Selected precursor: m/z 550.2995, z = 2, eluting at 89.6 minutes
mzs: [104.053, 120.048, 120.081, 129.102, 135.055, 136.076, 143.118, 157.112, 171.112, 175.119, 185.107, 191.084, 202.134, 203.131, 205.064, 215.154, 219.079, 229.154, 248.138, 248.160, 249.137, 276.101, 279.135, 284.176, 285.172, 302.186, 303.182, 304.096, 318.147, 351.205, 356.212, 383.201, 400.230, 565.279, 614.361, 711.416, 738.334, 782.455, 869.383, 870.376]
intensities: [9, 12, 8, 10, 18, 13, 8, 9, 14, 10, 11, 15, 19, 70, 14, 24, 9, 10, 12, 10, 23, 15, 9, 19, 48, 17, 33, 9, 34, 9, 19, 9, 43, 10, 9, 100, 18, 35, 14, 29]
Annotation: 175.119 y1 | 303.182 y3 | 400.230 y4 | 614.361 y6 | 711.416 y7 | 356.212 y7^2+ | 782.455 y8 | 171.112 b2 | 318.147 b3 | 383.201 y4-NH3 | 143.118 a2 | 276.101 internal-GM[Oxidation]A | 104.053 immonium M
Ranked matches:
  LGM[Oxidation]APTIPGAR: confident
Theoretical neutral mass: 1098.5856 Da; Mass error: -1.0 ppm; Protein match: Small ribosomal subunit protein uS4c (rps4, Q6YXP3); Location: 98-108; Taxon: Physcomitrium patens; Neutral mass: 1098.584 Da

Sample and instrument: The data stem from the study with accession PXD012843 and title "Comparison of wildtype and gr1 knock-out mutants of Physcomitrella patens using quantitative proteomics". Taxonomy: Physcomitrium patens. Recorded for this sample: material: protonema; treatment: high light; time: 1 h; mixed genotypes: wild type background (plastid roGFP2 sensor line) and gr1 knockout. Protein digestion was performed with trypsin. Spectra were acquired by HCD fragmentation; the instrument was Q Exactive.